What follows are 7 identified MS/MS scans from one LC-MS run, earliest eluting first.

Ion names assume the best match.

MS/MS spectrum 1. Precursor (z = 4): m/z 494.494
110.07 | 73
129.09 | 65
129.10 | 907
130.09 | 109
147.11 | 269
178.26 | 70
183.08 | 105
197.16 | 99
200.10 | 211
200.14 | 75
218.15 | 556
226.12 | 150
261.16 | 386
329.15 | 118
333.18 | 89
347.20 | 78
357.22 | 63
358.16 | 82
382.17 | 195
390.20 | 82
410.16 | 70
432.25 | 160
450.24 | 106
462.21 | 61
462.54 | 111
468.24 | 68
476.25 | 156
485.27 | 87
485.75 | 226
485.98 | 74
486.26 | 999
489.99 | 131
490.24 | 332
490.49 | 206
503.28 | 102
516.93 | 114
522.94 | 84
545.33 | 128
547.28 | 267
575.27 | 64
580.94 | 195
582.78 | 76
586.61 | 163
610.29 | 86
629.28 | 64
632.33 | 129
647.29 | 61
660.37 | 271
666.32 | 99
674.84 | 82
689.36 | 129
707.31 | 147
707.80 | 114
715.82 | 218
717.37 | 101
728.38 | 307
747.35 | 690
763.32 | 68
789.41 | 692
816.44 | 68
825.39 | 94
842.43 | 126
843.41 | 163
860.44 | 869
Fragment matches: y1 +K = 147.11, y2 +A = 218.15, y3 +D = 333.18, y4 +V = 432.25, y5 +I = 545.33, b3 +KQE(al) = 410.16, b9^2+ = 582.78, b10^2+ +E = 647.29, b11^2+ +H = 715.82, b14^3+ +IVD = 586.61, b15^3+ +A = 610.29, y1-18 = 129.10, y1-17 = 130.09, y2-18 = 200.14, b11-17^2+ = 707.31, a3 = 382.17, prec-18^4+ = 489.99, prec-17^4+ = 490.24, immonium H = 110.07, prec-17^4+ M+1 = 490.49
Interpretation: KQEQDQIRNEHIVDAK plus an aluminium ion in place of three protons (+23.958 Da), site not determined - 90%

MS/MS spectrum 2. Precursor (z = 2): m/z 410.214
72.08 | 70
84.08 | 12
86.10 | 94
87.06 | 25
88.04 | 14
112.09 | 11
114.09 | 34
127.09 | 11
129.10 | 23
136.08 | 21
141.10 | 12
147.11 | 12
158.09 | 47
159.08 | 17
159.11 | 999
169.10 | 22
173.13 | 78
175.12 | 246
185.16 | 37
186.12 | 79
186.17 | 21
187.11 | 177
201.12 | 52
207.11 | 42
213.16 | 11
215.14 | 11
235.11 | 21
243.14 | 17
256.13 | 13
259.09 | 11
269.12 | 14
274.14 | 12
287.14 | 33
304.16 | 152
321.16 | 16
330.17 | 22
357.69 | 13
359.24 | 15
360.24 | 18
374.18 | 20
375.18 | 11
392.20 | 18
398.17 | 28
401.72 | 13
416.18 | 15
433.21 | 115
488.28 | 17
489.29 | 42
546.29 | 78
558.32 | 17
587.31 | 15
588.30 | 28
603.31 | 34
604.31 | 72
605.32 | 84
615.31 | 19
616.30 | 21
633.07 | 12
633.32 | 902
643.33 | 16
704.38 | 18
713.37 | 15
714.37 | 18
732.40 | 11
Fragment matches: y1 +R = 175.12, y2 +E = 304.16, y3 +E = 433.21, y4 +L = 546.29, y5 +S = 633.32, b2 +SV = 187.11, b3 +S = 274.14, y1-17 = 158.09, y2-17 = 287.14, y3-17 = 416.18, y5-18 = 615.31, y5-17 = 616.30, y6-18^2+ = 357.69, b2-18 = 169.10, b3-18 = 256.13, a2 = 159.11, internal SL-28 = 173.13, internal SL = 201.12, internal LE-28 = 215.14, internal LE = 243.14, internal EE = 259.09, internal SLE = 330.17, immonium V = 72.08, immonium L/I = 86.10, immonium R-17 = 112.09
Interpretation: SVSLEER - 99%

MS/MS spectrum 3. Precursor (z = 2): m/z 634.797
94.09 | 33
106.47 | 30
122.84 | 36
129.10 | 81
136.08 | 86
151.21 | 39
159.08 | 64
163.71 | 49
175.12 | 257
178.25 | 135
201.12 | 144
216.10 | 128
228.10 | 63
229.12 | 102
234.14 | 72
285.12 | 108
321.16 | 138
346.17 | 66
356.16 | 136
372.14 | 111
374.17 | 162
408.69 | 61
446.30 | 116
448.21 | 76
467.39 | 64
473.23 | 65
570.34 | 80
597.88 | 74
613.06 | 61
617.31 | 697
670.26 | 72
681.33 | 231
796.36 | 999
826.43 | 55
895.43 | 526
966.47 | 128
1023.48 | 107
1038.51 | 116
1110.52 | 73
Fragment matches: y1 +R = 175.12, y6 = 681.33, y7 +N(deam) = 796.36, y8 +V = 895.43, y8^2+ = 448.21, y9 +A = 966.47, y10 +G = 1023.48, y11 +S = 1110.52, b2 +AS = 159.08, b5 +SGA = 374.17, b6 +V = 473.23, b3-18 = 228.10, b4-18 = 285.12, b5-18 = 356.16, a5 = 346.17, internal SGA = 216.10
Interpretation: ASSGAVN(deam)GTSFNR - 98%

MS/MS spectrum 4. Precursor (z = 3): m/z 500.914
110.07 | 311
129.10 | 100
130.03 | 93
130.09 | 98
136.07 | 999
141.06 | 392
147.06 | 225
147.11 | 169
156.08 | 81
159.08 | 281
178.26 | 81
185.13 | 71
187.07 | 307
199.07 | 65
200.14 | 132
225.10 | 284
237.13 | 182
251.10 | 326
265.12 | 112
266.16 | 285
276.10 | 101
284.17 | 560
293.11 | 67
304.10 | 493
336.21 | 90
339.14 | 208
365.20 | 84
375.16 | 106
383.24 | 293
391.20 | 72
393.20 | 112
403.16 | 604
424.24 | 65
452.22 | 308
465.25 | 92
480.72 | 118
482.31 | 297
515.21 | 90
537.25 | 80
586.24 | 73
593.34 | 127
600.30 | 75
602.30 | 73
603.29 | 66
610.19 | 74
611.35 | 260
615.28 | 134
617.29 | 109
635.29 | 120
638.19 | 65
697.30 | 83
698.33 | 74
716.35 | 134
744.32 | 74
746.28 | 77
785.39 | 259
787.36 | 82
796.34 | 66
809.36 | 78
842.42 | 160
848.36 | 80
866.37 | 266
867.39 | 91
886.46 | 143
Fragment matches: y1 +K = 147.11, y2 +H = 284.17, y3 +V = 383.24, y4 +V = 482.31, y5 +E = 611.35, y6 +C[+71.0371] = 785.39, y6^2+ = 393.20, y7 +T = 886.46, b2 +SH = 225.10, b3 +N = 339.14, b4 +L = 452.22, b5 +Y = 615.28, y1-18 = 129.10, y1-17 = 130.09, y2-18 = 266.16, y5-18 = 593.34, b6-18 = 698.33, internal VH = 237.13, internal YT = 265.12, internal TC[+71.0371] = 276.10, internal C[+71.0371]E = 304.10, internal NLY = 391.20, internal C[+71.0371]EV = 403.16, internal EVVH = 465.25, immonium H = 110.07, immonium Y = 136.07
Interpretation: SHNLYTC[+71.0371]EVVHK - 90%

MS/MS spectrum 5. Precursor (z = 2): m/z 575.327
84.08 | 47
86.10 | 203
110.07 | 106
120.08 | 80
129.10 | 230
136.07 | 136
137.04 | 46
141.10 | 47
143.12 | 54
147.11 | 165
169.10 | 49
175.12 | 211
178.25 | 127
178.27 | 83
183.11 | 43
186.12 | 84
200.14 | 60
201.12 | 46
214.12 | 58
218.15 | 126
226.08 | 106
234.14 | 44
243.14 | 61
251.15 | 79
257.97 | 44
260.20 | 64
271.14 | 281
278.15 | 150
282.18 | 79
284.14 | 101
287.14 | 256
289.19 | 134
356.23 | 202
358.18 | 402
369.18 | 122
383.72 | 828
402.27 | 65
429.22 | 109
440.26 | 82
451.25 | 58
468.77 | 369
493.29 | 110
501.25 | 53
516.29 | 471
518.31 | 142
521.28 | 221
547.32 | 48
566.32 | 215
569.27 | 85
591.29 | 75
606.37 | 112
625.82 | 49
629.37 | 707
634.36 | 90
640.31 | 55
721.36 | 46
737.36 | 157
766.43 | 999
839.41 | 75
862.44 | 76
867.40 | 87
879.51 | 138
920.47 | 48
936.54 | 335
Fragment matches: y1 +R = 175.12, y4 +NNI = 516.29, y5 +I = 629.37, y6 +H = 766.43, y6^2+ = 383.72, y7 +L = 879.51, y7^2+ = 440.26, y8 +G = 936.54, y8^2+ = 468.77, y9^2+ +V = 518.31, b3 +GGV = 214.12, b4 +G = 271.14, b6 +LH = 521.28, b7 +I = 634.36, a3 = 186.12, a4 = 243.14, a6 = 493.29, a7 = 606.37, prec-18^2+ = 566.32, internal LH = 251.15, immonium L/I = 86.10, immonium H = 110.07
Interpretation: GGVGLHINNIR - 99%

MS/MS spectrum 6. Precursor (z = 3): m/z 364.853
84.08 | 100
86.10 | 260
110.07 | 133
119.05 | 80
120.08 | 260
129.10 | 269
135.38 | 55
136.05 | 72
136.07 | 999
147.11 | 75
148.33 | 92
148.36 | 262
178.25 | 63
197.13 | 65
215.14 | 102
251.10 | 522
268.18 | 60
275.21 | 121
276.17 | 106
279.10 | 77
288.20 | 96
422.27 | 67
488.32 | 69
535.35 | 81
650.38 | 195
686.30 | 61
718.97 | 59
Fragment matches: y1 +K = 147.11, y2 +K = 275.21, y4 +LF = 535.35, y4^2+ = 268.18, y5 +D = 650.38, b2 +YD = 279.10, y1-18 = 129.10, a2 = 251.10, internal FK = 276.17, immonium K-17 = 84.08, immonium L/I = 86.10, immonium F = 120.08, immonium Y = 136.07
Interpretation: YDYDLFKK isolated at M+1 - 99%

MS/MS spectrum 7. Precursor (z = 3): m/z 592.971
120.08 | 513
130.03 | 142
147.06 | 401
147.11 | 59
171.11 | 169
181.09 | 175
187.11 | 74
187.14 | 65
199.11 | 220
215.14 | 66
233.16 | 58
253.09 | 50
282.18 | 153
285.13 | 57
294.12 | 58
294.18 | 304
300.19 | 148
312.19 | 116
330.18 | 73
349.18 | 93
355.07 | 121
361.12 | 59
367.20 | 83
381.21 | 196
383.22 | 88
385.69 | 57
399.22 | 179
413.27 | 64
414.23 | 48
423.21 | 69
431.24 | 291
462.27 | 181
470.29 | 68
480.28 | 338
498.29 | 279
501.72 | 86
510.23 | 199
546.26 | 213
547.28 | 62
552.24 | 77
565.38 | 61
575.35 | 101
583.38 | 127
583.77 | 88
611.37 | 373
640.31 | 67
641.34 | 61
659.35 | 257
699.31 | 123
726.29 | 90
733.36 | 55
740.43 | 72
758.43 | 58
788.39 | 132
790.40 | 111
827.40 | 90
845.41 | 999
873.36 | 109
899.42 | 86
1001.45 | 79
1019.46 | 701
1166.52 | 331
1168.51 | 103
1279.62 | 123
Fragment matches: y1 +K = 147.11, y2 +F = 294.18, y3 +H = 431.24, y4 +D = 546.26, y5 +I = 659.35, y5^2+ = 330.18, y6 +E = 788.39, y7 +G = 845.41, y7^2+ = 423.21, y8 +C[+71.0371] = 1019.46, y8^2+ = 510.23, y9 +F = 1166.52, y9^2+ = 583.77, y10 +L = 1279.62, y10^2+ = 640.31, y12^2+ +SV = 733.36, b2 +PT = 199.11, b3 +L = 312.19, b4 +S = 399.22, b5 +V = 498.29, b6 +L = 611.37, b7 +F = 758.43, y5-18 = 641.34, y6-18^2+ = 385.69, y7-18 = 827.40, y8-18 = 1001.45, y8-17^2+ = 501.72, b2-18 = 181.09, b4-18 = 381.21, b5-18 = 480.28, b7-18 = 740.43, a2 = 171.11, a5 = 470.29, a6 = 583.38, internal SV = 187.11, internal TL-28 = 187.14, internal TL = 215.14, internal DH = 253.09, internal LSV-18 = 282.18, internal HF = 285.13, internal LSV = 300.19, internal C[+71.0371]GE = 361.12, immonium F = 120.08
Interpretation: PTLSVLFC[+71.0371]GEIDHFK - 90%

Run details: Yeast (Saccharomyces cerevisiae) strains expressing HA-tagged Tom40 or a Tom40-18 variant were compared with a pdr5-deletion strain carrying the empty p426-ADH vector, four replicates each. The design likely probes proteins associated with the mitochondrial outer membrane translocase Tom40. Digestion enzyme: trypsin. Peptide fragmentation: HCD.